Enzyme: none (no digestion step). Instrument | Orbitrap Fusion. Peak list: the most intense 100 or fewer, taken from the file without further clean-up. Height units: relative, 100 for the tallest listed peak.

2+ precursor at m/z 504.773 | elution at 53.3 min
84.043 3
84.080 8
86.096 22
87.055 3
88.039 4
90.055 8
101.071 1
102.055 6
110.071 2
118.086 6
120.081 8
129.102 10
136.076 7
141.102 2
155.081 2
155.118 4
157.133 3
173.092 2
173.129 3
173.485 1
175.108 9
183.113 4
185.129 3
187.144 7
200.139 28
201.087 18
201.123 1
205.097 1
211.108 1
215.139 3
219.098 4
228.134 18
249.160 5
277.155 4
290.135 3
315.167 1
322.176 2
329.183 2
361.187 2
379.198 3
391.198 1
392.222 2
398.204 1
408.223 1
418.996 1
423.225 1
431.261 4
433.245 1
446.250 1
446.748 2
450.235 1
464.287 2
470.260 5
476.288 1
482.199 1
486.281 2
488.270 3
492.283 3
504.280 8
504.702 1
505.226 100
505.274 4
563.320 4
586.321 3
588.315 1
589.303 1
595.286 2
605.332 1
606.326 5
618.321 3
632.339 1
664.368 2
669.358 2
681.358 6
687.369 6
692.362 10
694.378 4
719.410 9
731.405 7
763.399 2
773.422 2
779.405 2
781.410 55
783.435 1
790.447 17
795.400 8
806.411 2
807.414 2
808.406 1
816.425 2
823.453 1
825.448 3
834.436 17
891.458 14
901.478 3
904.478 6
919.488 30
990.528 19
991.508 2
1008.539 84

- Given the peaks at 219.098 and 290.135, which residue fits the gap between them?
  Taking the difference yields 71.037, in agreement with alanine (A), residue mass 71.037.

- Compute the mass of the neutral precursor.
  Neutral mass = 2 × (m/z − 1.00728) = 1007.531 Da.

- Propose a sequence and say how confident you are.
  1) NLSKYIAEA (confidence 99%)

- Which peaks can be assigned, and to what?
  - 84.080: immonium K-17
- 86.096: immonium L/I
- 87.055: a_1
- 90.055: y_1
- 102.055: immonium E
- 136.076: immonium Y
- 157.133: int. IA-28
- 173.129: int. LS-28
- 183.113: int. LS-18
- 185.129: int. IA
- 200.139: a_2
- 201.087: y_2-18
- 201.123: int. LS
- 211.108: b_2-17
- 219.098: y_2
- 228.134: b_2
- 249.160: int. YI-28
- 277.155: int. YI
- 290.135: y_3
- 315.167: b_3
- 361.187: int. SKY-18
- 379.198: int. SKY
- 476.288: int. KYIA
- 492.283: int. LSKY
- 588.315: b_5-18
- 589.303: b_5-17
- 606.326: b_5
- 694.378: y_6
- 719.410: b_6
- 763.399: y_7-18
- 773.422: b_7-17
- 781.410: y_7
- 790.447: b_7
- 901.478: b_8-18
- 919.488: b_8
- 1008.539: prec

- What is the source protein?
  Regulator of nonsense transcripts 2 (UPF2, Q9HAU5), residues 197 to 205.

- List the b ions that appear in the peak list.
  b2, b3, b5, b6, b7 and b8.

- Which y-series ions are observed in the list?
  y1, y2, y3, y6 and y7.